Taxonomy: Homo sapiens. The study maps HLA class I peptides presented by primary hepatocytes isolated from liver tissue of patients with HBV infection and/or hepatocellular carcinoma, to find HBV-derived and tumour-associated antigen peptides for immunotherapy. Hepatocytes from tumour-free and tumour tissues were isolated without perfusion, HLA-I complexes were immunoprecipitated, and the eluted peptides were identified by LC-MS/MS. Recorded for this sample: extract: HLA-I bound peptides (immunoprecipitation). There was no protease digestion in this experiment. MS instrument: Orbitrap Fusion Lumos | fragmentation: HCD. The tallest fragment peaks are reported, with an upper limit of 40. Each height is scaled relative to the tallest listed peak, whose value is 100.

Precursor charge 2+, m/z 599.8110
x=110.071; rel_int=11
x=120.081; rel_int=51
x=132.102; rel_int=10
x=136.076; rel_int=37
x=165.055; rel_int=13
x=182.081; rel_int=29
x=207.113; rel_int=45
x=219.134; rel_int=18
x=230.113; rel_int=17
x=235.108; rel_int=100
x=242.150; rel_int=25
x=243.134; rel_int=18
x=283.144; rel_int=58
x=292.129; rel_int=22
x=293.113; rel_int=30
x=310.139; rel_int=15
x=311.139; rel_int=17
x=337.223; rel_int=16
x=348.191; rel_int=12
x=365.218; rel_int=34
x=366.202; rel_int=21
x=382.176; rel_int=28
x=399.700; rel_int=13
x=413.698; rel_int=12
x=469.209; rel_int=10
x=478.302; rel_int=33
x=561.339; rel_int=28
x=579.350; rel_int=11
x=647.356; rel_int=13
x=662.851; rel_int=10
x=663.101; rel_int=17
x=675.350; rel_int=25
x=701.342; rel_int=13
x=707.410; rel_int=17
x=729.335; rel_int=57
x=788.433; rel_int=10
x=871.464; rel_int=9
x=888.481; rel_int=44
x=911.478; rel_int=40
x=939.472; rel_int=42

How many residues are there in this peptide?
The peptide has 10 residues.

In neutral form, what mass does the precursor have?
1197.607 Da, i.e. (m/z − 1.00728) × 2.

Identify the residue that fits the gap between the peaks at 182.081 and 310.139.
It works out to 128.058, which fits glutamine (Q) (residue mass 128.059).

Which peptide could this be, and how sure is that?
1. YFPPGILTQY - high, 99%

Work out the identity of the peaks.
y1 (182.081); y2 (310.139); y8 (888.481); b2 (311.139); b6 (675.350); b7 (788.433); y2-H2O (292.129); y2-NH3 (293.113); b8-H2O (871.464); a2 (283.144); a6 (647.356); int(PPGI) (365.218); int(PPGIL) (478.302); int(PPGILT) (579.350); immonium F (120.081); immonium Y (136.076)

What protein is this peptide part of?
Amine oxidase [flavin-containing] B (MAOB, P27338), residues 401 to 410.

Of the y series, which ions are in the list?
y1, y2 and y8.